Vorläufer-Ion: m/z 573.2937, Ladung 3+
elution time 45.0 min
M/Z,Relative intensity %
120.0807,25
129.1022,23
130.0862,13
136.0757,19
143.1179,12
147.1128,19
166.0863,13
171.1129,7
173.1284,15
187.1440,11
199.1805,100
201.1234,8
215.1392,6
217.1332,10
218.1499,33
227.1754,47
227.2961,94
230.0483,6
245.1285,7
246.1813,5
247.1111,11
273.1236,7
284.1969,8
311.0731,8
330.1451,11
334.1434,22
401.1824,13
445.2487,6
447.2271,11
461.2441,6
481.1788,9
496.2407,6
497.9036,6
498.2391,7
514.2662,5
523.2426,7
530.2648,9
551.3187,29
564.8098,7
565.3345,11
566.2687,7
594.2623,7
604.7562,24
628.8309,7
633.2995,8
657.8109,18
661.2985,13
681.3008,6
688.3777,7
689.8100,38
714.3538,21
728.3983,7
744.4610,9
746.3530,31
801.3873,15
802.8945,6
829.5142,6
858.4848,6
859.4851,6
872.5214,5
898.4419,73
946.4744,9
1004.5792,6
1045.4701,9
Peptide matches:
1) LILGLM(diox)M(ox)PPAHYDAK | probable, 90%
Modifications: dioxidation on M6 and oxidation on M7
Calculated mass: 1716.8579 Da
Intensity explained: 63%
Cleavages seen: 12 of 14
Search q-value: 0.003
Measured neutral mass: 1716.859 Da
Order taken from the database: P9-A10, Y12-D13
Labelled peaks: y(1)-H2O 129.1022; y(1)-NH3 130.0862; Y immonium 136.0757; internal LG-CO 143.1179; y(1) 147.1128; internal LG 171.1129; a(2) 199.1805; y(2)-NH3 201.1234; y(2) 218.1499; b(2) 227.1754; internal ILG 284.1969; internal M(diox)M(ox) 311.0731; internal GLM(diox) 334.1434; internal LGLM(diox) 447.2271; internal GLM(diox)M(ox) 481.1788; y(4) 496.2407; y(13)(3+) 497.9036; y(13)(3+)+i 498.2391; y(9)(2+) 523.2426; internal PPAHY 566.2687; y(10)(2+) 604.7562; y(5) 633.2995; y(12)-CH4SO(2+) 657.8109; y(11)(2+) 661.2985; y(12)-NH3(2+) 681.3008; y(12)(2+) 689.8100; y(13)-CH4SO(2+) 714.3538; y(13)(2+) 746.3530; y(7) 801.3873; y(14)(2+) 802.8945; y(8) 898.4419; y(9) 1045.4701

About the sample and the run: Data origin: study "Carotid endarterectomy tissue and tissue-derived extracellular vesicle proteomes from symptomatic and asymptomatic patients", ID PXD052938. Sample: Homo sapiens. Digested with trypsin. Instrument and fragmentation method: Orbitrap Exploris 480, HCD.